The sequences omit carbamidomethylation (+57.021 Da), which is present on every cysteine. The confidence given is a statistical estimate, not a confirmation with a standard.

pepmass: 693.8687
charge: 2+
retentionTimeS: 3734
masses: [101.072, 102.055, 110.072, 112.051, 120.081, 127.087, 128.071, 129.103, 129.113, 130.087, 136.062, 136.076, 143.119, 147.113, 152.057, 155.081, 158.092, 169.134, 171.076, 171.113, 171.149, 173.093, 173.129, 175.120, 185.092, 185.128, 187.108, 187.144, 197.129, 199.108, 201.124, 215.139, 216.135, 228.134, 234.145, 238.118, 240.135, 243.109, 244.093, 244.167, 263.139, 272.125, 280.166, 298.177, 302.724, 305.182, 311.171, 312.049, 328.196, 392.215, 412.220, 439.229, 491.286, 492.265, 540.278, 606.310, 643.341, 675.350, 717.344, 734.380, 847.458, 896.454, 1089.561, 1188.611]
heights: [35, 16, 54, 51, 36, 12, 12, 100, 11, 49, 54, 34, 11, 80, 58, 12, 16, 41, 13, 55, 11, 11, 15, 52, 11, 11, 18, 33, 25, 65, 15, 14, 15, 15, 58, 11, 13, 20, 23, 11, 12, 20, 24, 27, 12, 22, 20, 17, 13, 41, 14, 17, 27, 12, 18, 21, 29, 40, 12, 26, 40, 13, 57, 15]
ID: TPVNQLQDVSASK [99%]
Formula: C58H99N17O22 | Theoretical neutral mass: 1385.7151 Da | Backbone bonds with an ion: 11 of 12 | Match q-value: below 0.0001 | Protein: Kettin homolog (ketn-1, V6CLP5) | Precursor neutral mass: 1385.723 Da | Residues the ladder does not order: L6-Q7
Assignments: 101.07: imm Q, 129.10: y(1)-H2O, 130.09: y(1)-NH3, 147.11: y(1), 169.13: internal-PV-CO, 171.11: a(2), 187.11: internal-VS, 197.13: internal-PV, 199.11: b(2), 216.14: y(2)-H2O, 234.15: y(2), 243.11: internal-NQ, 244.09: internal-QD, 280.17: b(3)-H2O, 298.18: b(3), 305.18: y(3), 311.17: internal-PVN, 392.22: y(4), 412.22: b(4), 439.23: internal-PVNQ, 491.29: y(5), 540.28: b(5), 606.31: y(6), 643.34: y(12)²⁺, 717.34: y(7)-NH3, 847.46: y(8), 896.45: b(8), 1089.56: y(10), 1188.61: y(11)

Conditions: The study's record names Caenorhabditis elegans and Homo sapiens. Cleaved with trypsin. The fragmentation method was HCD, and the measurements were made on Q Exactive HF.